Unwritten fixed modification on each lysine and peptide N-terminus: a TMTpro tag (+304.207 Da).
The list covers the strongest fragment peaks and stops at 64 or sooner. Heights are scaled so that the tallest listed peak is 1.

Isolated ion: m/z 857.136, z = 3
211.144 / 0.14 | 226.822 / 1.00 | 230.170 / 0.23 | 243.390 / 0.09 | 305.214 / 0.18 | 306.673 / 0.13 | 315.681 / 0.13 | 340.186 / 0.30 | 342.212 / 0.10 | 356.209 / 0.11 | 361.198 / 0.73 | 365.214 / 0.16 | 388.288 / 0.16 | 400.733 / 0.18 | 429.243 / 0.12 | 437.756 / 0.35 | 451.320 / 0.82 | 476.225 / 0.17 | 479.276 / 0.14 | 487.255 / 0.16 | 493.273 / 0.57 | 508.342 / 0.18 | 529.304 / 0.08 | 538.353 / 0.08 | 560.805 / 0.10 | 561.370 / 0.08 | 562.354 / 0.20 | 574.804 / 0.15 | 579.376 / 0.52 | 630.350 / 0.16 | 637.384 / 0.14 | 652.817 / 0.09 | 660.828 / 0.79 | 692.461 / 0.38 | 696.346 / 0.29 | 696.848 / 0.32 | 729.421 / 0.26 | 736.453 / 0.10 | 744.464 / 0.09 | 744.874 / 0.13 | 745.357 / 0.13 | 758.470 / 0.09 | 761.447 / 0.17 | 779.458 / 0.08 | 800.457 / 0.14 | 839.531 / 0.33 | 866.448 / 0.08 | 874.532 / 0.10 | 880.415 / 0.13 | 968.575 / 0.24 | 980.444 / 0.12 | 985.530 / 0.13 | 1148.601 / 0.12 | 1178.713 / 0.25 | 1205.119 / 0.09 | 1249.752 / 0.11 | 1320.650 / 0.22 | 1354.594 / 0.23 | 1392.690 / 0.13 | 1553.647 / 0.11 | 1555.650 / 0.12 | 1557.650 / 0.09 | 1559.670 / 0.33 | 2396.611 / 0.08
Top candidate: SHTVAGQYGDAPIEFLQK, probability 0.99
Modifications: only the fixed ones
Calculated monoisotopic mass: 2568.3833 Da
Matched intensity: 57%
Backbone bonds with an ion: 15 of 17
Protein: ABC amino acid transporter, periplasmic protein (Bd2651, Q6MJW5)
Species: Bdellovibrio bacteriovorus
Neutral mass: 2568.386 Da
Order not shown by the fragments: S1-H2, G9-D10
Marked peaks:
211.14 → internal PI
305.21 → tag ion
306.67 → b3-H2O^2
315.68 → b3^2
340.19 → internal PIE
356.21 → b4-H2O^2
365.21 → b4^2
400.73 → b5^2
429.24 → b6^2
451.32 → y1
487.26 → internal PIEF
493.27 → b7^2
529.30 → b2
561.37 → y2-H2O
562.35 → y2-NH3
574.80 → b8^2
579.38 → y2
630.35 → b3
660.83 → b10^2
692.46 → y3
696.35 → b11^2
696.85 → b11^2 M+1
729.42 → b4
744.87 → b12^2
800.46 → b5
839.53 → y4
968.58 → y5
985.53 → b7
1148.60 → b8
1178.71 → y7
1249.75 → y8
1320.65 → b10

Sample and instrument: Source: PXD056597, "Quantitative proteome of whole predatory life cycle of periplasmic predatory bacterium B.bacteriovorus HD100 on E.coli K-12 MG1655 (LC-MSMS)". Taxon: Bdellovibrio bacteriovorus HD100. Recorded for this sample: strain: HD100 and K-12 MG1655; material: cell pellet; genotype: wild type; medium: Ca/HEPES buffer. Proteins were subjected to digestion with trypsin. The spectra were recorded on Orbitrap Fusion Lumos.